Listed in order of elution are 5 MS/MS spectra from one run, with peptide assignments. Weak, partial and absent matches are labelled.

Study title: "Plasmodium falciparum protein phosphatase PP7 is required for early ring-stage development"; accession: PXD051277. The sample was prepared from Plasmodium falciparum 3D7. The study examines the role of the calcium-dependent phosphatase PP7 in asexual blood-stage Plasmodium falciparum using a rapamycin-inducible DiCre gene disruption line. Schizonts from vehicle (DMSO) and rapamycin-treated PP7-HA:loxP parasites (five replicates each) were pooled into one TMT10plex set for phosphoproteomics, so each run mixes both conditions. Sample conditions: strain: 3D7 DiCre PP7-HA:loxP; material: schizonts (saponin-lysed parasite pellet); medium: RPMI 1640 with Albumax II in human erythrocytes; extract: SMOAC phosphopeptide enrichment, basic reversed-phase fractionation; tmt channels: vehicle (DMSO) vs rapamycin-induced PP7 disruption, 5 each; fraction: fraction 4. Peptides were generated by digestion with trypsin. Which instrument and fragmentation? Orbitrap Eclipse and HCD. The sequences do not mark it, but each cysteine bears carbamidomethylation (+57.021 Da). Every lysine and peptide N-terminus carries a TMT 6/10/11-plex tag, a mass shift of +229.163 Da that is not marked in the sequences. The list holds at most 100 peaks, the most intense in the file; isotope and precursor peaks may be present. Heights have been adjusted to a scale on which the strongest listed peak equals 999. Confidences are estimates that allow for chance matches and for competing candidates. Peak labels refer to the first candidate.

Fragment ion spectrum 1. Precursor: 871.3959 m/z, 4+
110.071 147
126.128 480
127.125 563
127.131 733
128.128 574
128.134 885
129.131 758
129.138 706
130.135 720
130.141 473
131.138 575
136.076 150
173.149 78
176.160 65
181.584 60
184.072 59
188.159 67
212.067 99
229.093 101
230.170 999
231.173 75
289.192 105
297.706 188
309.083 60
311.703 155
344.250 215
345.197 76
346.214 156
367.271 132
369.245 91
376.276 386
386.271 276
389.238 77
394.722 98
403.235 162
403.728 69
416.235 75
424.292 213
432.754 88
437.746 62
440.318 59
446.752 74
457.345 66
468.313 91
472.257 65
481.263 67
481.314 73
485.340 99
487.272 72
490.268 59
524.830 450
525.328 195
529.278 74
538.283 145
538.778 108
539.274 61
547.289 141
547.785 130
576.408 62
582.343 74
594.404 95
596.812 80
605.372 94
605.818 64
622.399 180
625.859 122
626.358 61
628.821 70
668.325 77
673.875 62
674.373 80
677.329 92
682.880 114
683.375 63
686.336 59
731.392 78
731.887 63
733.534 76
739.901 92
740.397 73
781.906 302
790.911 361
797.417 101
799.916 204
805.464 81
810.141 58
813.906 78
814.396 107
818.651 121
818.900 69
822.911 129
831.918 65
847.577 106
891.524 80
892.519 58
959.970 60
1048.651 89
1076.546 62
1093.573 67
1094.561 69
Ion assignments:
376.276	y1+ +K
733.534	y2+ +K
367.271	y2++
847.577	y3+ +N
424.292	y3++
481.314	y4++ +N
1048.651	y5+ +S
524.830	y5++
582.343	y6++ +D
386.271	b1+ +R
485.340	b2+ +V
622.399	b3+ +H
311.703	b3++
673.875	y8-H3PO4++
468.313	b2-NH3+
605.372	b3-NH3+
346.214	b4-H3PO4++
805.464	b5-H3PO4+
403.235	b5-H3PO4++
446.752	b6-H3PO4++
490.268	b7-H3PO4++
1093.573	b8-H3PO4+
547.289	b8-H3PO4++
628.821	b9-H3PO4++
457.345	a2+
594.404	a3+
110.071	imm H
136.076	imm Y
230.170	cleaved tag
126.128	reporter ion
127.125	reporter ion
127.131	reporter ion
128.128	reporter ion
128.134	reporter ion
129.131	reporter ion
129.138	reporter ion
130.135	reporter ion
130.141	reporter ion
131.138	reporter ion
231.173	cleaved tag isotope
525.328	y5++ isotope
674.373	y8-H3PO4++ isotope
Interpretation: RVHS[+79.9663]NSSNYNNNNNNNS[+79.9663]DSNNKK
Reliability: 65%
Other possibilities: RVHS[+79.9663]NSSNY[+79.9663]NNNNNNNSDSNNKK, probability 20%

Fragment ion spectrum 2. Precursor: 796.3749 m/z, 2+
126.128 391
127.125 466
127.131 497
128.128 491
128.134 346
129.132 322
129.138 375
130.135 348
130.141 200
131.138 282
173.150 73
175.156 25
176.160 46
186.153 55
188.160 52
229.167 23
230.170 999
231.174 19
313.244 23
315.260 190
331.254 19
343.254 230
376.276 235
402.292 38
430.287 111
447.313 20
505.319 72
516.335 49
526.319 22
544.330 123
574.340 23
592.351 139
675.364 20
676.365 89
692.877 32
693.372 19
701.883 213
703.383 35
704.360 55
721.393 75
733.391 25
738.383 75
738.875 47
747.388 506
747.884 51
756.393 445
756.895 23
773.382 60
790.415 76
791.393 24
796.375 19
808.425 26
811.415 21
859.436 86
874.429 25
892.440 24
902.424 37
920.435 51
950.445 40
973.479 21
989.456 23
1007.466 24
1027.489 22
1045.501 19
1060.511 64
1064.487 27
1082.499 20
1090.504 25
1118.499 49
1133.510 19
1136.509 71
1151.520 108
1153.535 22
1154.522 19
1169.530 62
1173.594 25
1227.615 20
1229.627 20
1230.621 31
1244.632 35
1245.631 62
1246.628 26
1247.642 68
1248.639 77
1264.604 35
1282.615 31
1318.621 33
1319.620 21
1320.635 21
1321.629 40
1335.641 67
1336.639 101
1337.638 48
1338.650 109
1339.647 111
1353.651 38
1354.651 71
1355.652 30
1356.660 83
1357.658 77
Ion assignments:
376.276	y1+ +K
505.319	y2+ +E
592.351	y3+ +S
721.393	y4+ +E
343.254	b1+ +L
430.287	b2+ +S
544.330	b3+ +N
704.360	b4+ +C
574.340	y3-H2O+
703.383	y4-H2O+
790.415	y5-H3PO4+
950.445	y6-H3PO4+
1064.487	y7-H3PO4+
1151.520	y8-H3PO4+
526.319	b3-H2O+
773.382	b5-H3PO4+
902.424	b6-H3PO4+
989.456	b7-H3PO4+
1118.499	b8-H3PO4+
315.260	a1+
402.292	a2+
516.335	a3+
676.365	a4+
747.388	parent-H3PO4++
796.375	parent++
230.170	cleaved tag
126.128	reporter ion
127.125	reporter ion
127.131	reporter ion
128.128	reporter ion
128.134	reporter ion
129.132	reporter ion
129.138	reporter ion
130.135	reporter ion
130.141	reporter ion
131.138	reporter ion
231.174	cleaved tag isotope
747.884	parent-H3PO4++ isotope
Interpretation: LSNCS[+79.9663]ESEK
Reliability: 90%
Other possibilities: LSNCSES[+79.9663]EK, probability 10%
Formula: C56[13C]8H109N14[15N]2O26PS

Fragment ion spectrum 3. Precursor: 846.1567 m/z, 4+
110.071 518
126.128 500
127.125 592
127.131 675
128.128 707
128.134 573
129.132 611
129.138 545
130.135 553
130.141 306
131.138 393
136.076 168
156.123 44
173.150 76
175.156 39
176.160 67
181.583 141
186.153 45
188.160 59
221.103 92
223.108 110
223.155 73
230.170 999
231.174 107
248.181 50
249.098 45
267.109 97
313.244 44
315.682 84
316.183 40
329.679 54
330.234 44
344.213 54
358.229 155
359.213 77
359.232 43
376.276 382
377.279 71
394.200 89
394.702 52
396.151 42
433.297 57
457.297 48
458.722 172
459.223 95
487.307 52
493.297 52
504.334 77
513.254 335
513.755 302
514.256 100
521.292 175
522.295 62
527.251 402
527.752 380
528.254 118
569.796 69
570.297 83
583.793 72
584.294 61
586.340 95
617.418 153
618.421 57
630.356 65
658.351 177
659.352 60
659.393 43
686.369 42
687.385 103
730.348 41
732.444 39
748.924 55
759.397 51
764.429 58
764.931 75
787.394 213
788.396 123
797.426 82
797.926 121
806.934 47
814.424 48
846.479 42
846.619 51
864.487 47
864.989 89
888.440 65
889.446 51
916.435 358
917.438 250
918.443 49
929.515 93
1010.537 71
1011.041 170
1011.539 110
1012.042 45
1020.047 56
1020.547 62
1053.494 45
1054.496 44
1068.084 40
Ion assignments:
376.276	y1+ +K
504.334	y2+ +Q
617.418	y3+ +L
732.444	y4+ +D
358.229	b1+ +Q
521.292	b2+ +Y
658.351	b3+ +H
329.679	b3++
787.394	b4+ +E
394.200	b4++
916.435	b5+ +E
458.722	b5++
1053.494	b6+ +H
527.251	b6++
583.793	b7++ +I
487.307	y2-NH3+
330.234	a1+
493.297	a2+
630.356	a3+
759.397	a4+
888.440	a5+
249.098	internal HE-H2O
267.109	internal HE
396.151	internal HEE
110.071	imm H
136.076	imm Y
230.170	cleaved tag
126.128	reporter ion
127.125	reporter ion
127.131	reporter ion
128.128	reporter ion
128.134	reporter ion
129.132	reporter ion
129.138	reporter ion
130.135	reporter ion
130.141	reporter ion
131.138	reporter ion
231.174	cleaved tag isotope
359.232	b1+ isotope
377.279	y1+ isotope
394.702	b4++ isotope
459.223	b5++ isotope
522.295	b2+ isotope
527.752	b6++ isotope
528.254	b6++ 2nd isotope
584.294	b7++ isotope
618.421	y3+ isotope
659.352	b3+ isotope
788.396	b4+ isotope
889.446	a5+ isotope
917.438	b5+ isotope
918.443	b5+ 2nd isotope
1054.496	b6+ isotope
Interpretation: QYHEEHIYES[+79.9663]LGS[+79.9663]KDSQDLQK
Reliability: 20%
Other possibilities: QYHEEHIY[+79.9663]ES[+79.9663]LGSKDSQDLQK, probability 20%; QYHEEHIYESLGS[+79.9663]KDS[+79.9663]QDLQK, probability 15%; QYHEEHIYES[+79.9663]LGSKDS[+79.9663]QDLQK, probability 15%; anything else, probability 30%

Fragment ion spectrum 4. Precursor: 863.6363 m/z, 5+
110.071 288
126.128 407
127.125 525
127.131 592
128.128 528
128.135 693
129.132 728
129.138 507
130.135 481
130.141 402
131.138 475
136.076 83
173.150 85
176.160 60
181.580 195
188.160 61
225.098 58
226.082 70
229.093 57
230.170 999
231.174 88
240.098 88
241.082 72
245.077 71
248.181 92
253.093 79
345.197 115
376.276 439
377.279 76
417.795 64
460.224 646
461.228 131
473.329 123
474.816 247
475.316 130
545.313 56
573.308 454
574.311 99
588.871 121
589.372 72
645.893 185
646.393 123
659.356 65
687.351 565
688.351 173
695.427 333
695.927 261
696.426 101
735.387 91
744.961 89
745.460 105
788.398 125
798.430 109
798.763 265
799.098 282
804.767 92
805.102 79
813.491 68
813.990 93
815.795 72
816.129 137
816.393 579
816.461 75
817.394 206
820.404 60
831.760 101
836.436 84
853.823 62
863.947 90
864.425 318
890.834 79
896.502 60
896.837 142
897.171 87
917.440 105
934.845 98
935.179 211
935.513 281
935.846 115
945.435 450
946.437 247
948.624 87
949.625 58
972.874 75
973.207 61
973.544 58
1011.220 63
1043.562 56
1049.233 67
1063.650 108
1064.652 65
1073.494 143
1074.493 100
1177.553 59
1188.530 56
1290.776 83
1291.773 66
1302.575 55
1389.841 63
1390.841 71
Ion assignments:
376.276	y1+ +K
417.795	y3++ +TK
948.624	y4+ +N
474.816	y4++
1063.650	y5+ +D
588.871	y6++ +L
1290.776	y7+ +N
645.893	y7++
1389.841	y8+ +V
695.427	y8++
744.961	y9++ +V
813.491	y10++ +H
345.197	b1+ +D
460.224	b2+ +D
573.308	b3+ +I
687.351	b4+ +N
816.393	b5+ +E
945.435	b6+ +E
1073.494	b7+ +Q
545.313	a3+
659.356	a4+
788.398	a5+
917.440	a6+
225.098	internal DH-CO
229.093	internal NN
245.077	internal DE
253.093	internal DH
110.071	imm H
136.076	imm Y
230.170	cleaved tag
126.128	reporter ion
127.125	reporter ion
127.131	reporter ion
128.128	reporter ion
128.135	reporter ion
129.132	reporter ion
129.138	reporter ion
130.135	reporter ion
130.141	reporter ion
131.138	reporter ion
231.174	cleaved tag isotope
377.279	y1+ isotope
461.228	b2+ isotope
475.316	y4++ isotope
574.311	b3+ isotope
589.372	y6++ isotope
646.393	y7++ isotope
688.351	b4+ isotope
695.927	y8++ isotope
696.426	y8++ 2nd isotope
745.460	y9++ isotope
813.990	y10++ isotope
817.394	b5+ isotope
946.437	b6+ isotope
949.625	y4+ isotope
1064.652	y5+ isotope
1074.493	b7+ isotope
1291.773	y7+ isotope
1390.841	y8+ isotope
Interpretation: DDINEEQNNIDEIYKS[+79.9663]DDHVVNLDNTKK
Reliability: 85%
Other possibilities: DDINEEQNNIDEIY[+79.9663]KSDDHVVNLDNTKK, probability 15%
Formula: C170[13C]16H298N43[15N]4O67P

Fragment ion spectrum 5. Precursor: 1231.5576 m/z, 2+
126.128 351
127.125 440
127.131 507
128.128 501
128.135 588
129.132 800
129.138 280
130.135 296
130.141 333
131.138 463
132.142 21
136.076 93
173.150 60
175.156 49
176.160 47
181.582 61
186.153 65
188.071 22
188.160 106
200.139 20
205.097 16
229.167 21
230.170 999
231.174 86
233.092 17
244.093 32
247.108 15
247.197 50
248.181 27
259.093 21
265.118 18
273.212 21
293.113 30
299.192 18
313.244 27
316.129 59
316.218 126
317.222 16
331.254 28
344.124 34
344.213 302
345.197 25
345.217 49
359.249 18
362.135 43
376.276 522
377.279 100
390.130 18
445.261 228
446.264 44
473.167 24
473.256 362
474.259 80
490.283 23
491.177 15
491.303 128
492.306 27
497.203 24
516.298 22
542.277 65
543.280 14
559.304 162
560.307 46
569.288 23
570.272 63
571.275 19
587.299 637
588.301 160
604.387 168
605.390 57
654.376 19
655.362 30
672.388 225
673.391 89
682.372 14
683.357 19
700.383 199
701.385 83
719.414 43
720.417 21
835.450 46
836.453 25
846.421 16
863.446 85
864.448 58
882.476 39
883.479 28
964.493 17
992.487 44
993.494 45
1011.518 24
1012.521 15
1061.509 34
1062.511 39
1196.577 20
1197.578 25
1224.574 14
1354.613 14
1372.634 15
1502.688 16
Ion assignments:
376.276	y1+ +K
491.303	y2+ +D
604.387	y3+ +I
719.414	y4+ +D
882.476	y5+ +Y
1011.518	y6+ +E
344.213	b1+ +N
473.256	b2+ +E
587.299	b3+ +N
700.383	b4+ +I
863.446	b5+ +Y
992.487	b6+ +E
359.249	y1-NH3+
569.288	b3-H2O+
570.272	b3-NH3+
682.372	b4-H2O+
683.357	b4-NH3+
846.421	b5-NH3+
1061.509	b7-H3PO4+
1224.574	b8-H3PO4+
316.218	a1+
445.261	a2+
559.304	a3+
672.388	a4+
835.450	a5+
964.493	a6+
244.093	internal EN
259.093	internal EE
265.118	internal YE-CO
293.113	internal YE
136.076	imm Y
230.170	cleaved tag
126.128	reporter ion
127.125	reporter ion
127.131	reporter ion
128.128	reporter ion
128.135	reporter ion
129.132	reporter ion
129.138	reporter ion
130.135	reporter ion
130.141	reporter ion
131.138	reporter ion
132.142	reporter ion isotope
231.174	cleaved tag isotope
317.222	a1+ isotope
345.217	b1+ isotope
377.279	y1+ isotope
446.264	a2+ isotope
474.259	b2+ isotope
492.306	y2+ isotope
560.307	a3+ isotope
571.275	b3-NH3+ isotope
588.301	b3+ isotope
605.390	y3+ isotope
673.391	a4+ isotope
701.385	b4+ isotope
720.417	y4+ isotope
836.453	a5+ isotope
864.448	b5+ isotope
883.479	y5+ isotope
993.494	b6+ isotope
1012.521	y6+ isotope
1062.511	b7-H3PO4+ isotope
Interpretation: NENIYES[+79.9663]YEEYDIDK
Reliability: 98%
Formula: C100[13C]8H159N20[15N]2O41P